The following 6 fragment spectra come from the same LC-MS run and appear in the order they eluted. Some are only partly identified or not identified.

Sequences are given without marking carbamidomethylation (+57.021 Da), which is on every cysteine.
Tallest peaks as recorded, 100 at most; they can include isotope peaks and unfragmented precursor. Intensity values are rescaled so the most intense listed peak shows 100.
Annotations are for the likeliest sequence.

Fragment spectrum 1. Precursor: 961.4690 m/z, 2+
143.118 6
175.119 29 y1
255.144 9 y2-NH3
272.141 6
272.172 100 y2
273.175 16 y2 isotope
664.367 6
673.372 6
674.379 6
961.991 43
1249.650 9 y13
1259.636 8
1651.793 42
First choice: DADLDAADLVVAGPGPGDPR at M+1 [possible, 60%]

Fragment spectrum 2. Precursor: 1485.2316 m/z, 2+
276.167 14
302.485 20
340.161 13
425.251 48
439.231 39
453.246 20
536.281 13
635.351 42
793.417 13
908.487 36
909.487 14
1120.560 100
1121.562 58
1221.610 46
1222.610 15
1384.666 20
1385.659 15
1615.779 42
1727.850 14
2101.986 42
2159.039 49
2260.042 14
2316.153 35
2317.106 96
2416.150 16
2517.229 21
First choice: no confident match

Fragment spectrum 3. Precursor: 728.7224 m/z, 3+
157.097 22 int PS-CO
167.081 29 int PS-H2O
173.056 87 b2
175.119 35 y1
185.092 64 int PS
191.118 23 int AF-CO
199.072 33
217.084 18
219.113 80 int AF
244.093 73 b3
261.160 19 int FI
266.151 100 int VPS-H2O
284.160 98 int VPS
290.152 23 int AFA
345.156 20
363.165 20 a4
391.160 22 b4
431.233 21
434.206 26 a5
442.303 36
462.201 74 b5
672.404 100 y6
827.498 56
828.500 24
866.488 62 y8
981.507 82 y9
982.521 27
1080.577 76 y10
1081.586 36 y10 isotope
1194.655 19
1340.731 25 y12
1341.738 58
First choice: N[+0.9840]GAFAVPSVFIVDGHPLSSLR [confident, 98%]
Mass error: +3.6 ppm

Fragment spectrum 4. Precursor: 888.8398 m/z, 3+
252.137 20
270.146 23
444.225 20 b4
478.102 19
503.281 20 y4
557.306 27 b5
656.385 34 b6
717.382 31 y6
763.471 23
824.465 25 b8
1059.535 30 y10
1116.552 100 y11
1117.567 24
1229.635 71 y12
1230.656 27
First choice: LMAQIVPAP[+15.9949]ATILVIGGDGLVDEVQK at M+1 [likely, 75%] / LMAQIVP[+15.9949]APATILVIGGDGLVDEVQK at M+1 [unlikely, 10%]

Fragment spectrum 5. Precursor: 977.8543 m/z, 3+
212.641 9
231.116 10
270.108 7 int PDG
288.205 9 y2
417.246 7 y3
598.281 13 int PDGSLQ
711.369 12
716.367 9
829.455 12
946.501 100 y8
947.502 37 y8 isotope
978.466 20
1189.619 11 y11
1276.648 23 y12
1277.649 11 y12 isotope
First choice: VM[+15.9949]VESGLLPDGSLQLVSGSVPGLFDELR at M+1 [possible, 55%]

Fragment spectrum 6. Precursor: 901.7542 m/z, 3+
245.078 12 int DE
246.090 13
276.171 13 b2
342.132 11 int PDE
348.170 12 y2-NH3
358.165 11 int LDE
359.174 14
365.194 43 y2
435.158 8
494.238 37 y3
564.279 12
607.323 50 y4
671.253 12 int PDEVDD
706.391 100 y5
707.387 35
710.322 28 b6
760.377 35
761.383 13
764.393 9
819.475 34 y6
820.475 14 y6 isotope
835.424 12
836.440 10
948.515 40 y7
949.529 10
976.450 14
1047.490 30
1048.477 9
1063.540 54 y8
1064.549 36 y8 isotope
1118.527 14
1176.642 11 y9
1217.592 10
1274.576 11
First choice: FKDGFDPDEVDDFLDEIVIEW[+3.9949]R [possible, 40%]

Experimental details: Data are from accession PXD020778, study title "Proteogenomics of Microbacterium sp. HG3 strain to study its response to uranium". Biological source: Microbacterium sp. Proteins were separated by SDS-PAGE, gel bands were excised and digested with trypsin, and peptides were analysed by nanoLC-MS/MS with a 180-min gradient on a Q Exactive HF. The protein sample was treated with trypsin for digestion. MS/MS acquired on Q Exactive HF.